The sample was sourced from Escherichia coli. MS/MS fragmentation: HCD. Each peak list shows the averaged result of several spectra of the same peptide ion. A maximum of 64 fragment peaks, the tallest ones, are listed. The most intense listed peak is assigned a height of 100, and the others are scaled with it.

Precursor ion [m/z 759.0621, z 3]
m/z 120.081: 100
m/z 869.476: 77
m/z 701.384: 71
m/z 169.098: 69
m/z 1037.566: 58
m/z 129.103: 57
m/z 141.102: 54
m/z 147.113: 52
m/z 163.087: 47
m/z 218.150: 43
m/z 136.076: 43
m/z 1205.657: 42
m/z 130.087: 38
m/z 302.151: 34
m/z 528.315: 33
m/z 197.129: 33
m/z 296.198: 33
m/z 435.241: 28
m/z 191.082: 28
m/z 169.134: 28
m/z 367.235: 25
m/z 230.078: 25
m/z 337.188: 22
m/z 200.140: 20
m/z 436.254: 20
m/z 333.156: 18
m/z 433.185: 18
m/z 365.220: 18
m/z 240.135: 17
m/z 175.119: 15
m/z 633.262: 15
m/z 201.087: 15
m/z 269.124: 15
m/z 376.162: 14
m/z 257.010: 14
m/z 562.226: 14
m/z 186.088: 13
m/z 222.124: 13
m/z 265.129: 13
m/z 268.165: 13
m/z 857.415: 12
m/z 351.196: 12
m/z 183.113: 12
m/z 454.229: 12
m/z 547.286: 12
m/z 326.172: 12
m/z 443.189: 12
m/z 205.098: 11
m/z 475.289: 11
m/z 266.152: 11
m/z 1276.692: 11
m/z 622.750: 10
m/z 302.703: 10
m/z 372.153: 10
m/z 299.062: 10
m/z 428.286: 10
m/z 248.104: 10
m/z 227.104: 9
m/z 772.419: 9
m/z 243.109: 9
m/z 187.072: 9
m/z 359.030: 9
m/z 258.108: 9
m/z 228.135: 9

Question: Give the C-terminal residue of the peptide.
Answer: K = lysine.

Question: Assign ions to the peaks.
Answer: {"y1": 147.11, "y4": 475.29, "y6": 701.38, "y6 2+": 351.20, "y7": 772.42, "y8": 869.48, "y8 2+": 435.24, "y10": 1037.57, "y12": 1205.66, "y13": 1276.69, "b1": 191.08, "b2": 248.10, "b3": 376.16, "b4": 433.19, "b5": 562.23, "b6": 633.26, "y1-H2O": 129.10, "y1-NH3": 130.09, "a1": 163.09, "internal AP-CO": 141.10, "internal AP": 169.10, "internal PV-CO": 169.13, "internal GQ": 186.09, "internal GE": 187.07, "internal PV": 197.13, "internal VQ-CO": 200.14, "internal EA": 201.09, "internal PE": 227.10, "internal VQ": 228.14, "internal AAP": 240.14, "internal GQG": 243.11, "internal GEA": 258.11, "internal PAP": 266.15, "internal APV": 268.17, "internal PVV": 296.20, "internal PEV": 326.17, "internal APAP": 337.19, "internal APVV": 367.24, "internal GQGE": 372.15, "internal PEVQ": 454.23, "imm. F": 120.08}

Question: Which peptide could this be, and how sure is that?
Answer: {"[Carbamyl]-FGQGEAAPVVAPAPAPAPEVQTK": "99%"}

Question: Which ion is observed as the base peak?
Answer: The ion observed at m/z 120.081 is imm. F. It represents the immonium ion of phenylalanine.

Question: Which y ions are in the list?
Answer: y1, y4, y6, y7, y8, y10, y12 and y13.

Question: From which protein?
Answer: Outer membrane protein A (ompA, P0A910), residues 191 to 213.

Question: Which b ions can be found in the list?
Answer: b1, b2, b3, b4, b5 and b6.